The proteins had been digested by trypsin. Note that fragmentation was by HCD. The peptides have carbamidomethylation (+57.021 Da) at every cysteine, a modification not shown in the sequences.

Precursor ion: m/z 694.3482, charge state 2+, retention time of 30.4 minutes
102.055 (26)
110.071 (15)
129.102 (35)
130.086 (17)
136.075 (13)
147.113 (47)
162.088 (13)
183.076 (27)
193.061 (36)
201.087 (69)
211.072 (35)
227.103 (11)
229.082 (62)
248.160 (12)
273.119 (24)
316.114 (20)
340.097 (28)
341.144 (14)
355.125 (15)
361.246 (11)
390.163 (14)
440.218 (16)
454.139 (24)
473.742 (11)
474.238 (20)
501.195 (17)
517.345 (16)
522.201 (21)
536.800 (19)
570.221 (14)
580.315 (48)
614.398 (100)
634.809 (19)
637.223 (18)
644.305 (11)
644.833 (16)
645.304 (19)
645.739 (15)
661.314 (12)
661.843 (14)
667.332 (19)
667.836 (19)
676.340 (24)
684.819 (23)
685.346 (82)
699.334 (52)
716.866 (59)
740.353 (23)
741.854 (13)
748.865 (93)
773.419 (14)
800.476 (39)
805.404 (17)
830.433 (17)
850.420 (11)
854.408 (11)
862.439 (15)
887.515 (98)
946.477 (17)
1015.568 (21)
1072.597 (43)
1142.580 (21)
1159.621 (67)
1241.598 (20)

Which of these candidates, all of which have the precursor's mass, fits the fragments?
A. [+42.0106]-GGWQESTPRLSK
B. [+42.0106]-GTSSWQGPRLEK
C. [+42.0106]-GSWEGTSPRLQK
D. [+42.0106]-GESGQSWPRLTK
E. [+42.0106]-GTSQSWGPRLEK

D. Matched ions (b and y): 3 for A, 4 for B, 4 for C, 17 for D and 4 for E.

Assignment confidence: very strong, 99%
Marked peaks: 614.40 = y5, 887.52 = y7, 685.35 = parent-H2O 2+, 201.09 = a2, 1159.62 = y10, 229.08 = b2, 580.32 = y10 2+, 147.11 = y1, 1072.60 = y9, 800.48 = y6, 129.10 = y1-H2O, 211.07 = b2-H2O, 102.06 = imm E, 273.12 = int(SGQ), 1142.58 = y10-NH3, 1015.57 = y8, 1241.60 = b11, 316.11 = b3, 536.80 = y9 2+, 501.20 = b5, 130.09 = y1-NH3, 517.35 = y4, 644.83 = y11 2+, 355.13 = b4-H2O, 570.22 = b6-H2O, 248.16 = y2, 361.25 = y3